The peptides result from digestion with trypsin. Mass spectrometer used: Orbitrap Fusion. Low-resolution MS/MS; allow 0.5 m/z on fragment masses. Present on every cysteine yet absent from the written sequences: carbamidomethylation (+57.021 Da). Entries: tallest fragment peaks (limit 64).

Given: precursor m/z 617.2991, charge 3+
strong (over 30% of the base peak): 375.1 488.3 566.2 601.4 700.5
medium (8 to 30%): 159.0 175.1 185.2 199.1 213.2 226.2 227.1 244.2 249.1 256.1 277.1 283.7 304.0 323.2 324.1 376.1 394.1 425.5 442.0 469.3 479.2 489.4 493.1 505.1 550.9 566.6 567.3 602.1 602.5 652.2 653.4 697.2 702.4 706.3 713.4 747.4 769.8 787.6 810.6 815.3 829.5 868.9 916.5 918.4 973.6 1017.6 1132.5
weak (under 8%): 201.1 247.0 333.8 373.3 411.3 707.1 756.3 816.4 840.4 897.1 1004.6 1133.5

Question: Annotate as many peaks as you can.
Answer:
175.1 y1+
249.1 a2+
277.1 b2+
375.1 y3+
376.1 y3+ isotope
488.3 y4+
489.4 y4+ isotope
601.4 y5+
652.2 b5-H2O+
700.5 y6+
787.6 y13++
815.3 b6-H2O+
829.5 y7+
916.5 y8+
1017.6 y9+
1132.5 b9-H2O+
1133.5 b9-H2O+ isotope

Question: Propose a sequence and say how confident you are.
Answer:
1. FEYETYTSEVILAER [high, 99%]